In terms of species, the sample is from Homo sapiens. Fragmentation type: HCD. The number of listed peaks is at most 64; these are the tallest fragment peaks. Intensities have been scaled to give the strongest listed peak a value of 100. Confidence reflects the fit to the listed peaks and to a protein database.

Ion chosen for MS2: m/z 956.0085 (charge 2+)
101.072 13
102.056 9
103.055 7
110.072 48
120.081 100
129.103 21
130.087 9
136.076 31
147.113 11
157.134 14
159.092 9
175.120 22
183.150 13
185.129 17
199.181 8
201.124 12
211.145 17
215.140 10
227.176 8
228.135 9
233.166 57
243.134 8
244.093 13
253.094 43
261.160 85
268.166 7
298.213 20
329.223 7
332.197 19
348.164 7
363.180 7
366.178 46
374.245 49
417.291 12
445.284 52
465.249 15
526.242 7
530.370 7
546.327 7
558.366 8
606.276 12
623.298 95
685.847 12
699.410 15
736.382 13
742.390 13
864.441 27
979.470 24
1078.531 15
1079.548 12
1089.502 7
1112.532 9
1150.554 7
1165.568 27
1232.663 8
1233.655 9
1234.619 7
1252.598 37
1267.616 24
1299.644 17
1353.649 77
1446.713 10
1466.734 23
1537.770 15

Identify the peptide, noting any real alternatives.
1. FLLAITSSVDQIPYGMR, confident

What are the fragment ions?
y1	175.120
y3	363.180
y4	526.242
y5	623.298
y6	736.382
y7	864.441
y8	979.470
y9	1078.531
y10	1165.568
y11	1252.598
y12	1353.649
y13	1466.734
y14	1537.770
b2	261.160
b3	374.245
b4	445.284
b5	558.366
y5-NH3	606.276
a2	233.166
a5	530.370
internal LA-CO	157.134
internal IP-CO	183.150
internal LA	185.129
internal LL-CO	199.181
internal IP	211.145
internal IT	215.140
internal LL	227.176
internal DQ	244.093
internal LLA	298.213
imm Q	101.072
imm F	120.081
imm Y	136.076